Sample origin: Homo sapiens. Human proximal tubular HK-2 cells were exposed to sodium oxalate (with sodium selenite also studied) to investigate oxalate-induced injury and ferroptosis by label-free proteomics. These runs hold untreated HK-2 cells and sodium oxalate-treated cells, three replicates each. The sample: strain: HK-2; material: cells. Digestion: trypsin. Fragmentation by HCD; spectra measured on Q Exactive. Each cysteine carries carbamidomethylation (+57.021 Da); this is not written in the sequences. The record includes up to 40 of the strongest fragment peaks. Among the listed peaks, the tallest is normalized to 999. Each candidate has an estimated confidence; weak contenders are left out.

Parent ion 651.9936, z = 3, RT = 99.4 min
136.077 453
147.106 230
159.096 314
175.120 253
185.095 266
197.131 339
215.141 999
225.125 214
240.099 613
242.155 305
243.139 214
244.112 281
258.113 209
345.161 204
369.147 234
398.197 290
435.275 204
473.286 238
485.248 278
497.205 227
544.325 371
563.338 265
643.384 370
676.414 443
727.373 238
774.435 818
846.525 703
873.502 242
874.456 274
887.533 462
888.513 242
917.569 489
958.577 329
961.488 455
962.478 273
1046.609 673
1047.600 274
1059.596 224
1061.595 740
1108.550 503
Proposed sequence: EITTGSAWFSFLESHNK (fairly high, 90%)
Modified residues: none | Formula: C89H128N22O28 | Error: +16.4 ppm | Bond coverage: 6 of 16 | Protein match: Astrocytic phosphoprotein PEA-15 (PEA15, Q15121) | Residues: 38-54 | Protein's organism: Homo sapiens | Termini: one end was not made by the enzyme | Order taken from the database: E1-I2, T3-W8, L12-E13, S14-K17
Assignments:
159.096 imm(W)
215.141 a2
225.125 b2-H2O
243.139 b2
345.161 internal-SAW
485.248 y4
727.373 y6
874.456 y7
961.488 y8
1108.550 y9